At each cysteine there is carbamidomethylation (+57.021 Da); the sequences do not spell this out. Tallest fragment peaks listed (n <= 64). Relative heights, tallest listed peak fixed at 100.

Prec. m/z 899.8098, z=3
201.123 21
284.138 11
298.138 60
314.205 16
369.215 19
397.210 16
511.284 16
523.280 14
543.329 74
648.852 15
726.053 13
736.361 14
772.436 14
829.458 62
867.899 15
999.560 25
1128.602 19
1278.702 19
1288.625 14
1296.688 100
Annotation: 543.329 (y4); 772.436 (y6); 829.458 (y7); 999.560 (y9); 1128.602 (y10); 1296.688 (y12); 648.852 (y12 2+); 201.123 (b2); 314.205 (b3); 1288.625 (b13); 1278.702 (y12-H2O); 284.138 (int. PW); 298.138 (int. PEA); 397.210 (int. ELGP)
Proposed sequence: SLLYSELGPEAAGLPAEVAGTQPWLK
Est. probability: 0.90
Modified residues: none
Molecular formula: C124H193N29O38
Calculated monoisotopic mass: 2696.4061 Da
Precursor error: +0.5 ppm
Backbone bonds with an ion: 9 of 25
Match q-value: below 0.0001

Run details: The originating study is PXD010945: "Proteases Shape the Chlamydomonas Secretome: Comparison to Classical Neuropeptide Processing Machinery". The biological source of the sample is Chlamydomonas reinhardtii. Experimental condition: material: soluble secretome of mating gametes; extract: SDS-PAGE gel slice, tryptic digest. Protein digestion was performed with trypsin. The mass spectrometer used for acquisition was Orbitrap Fusion.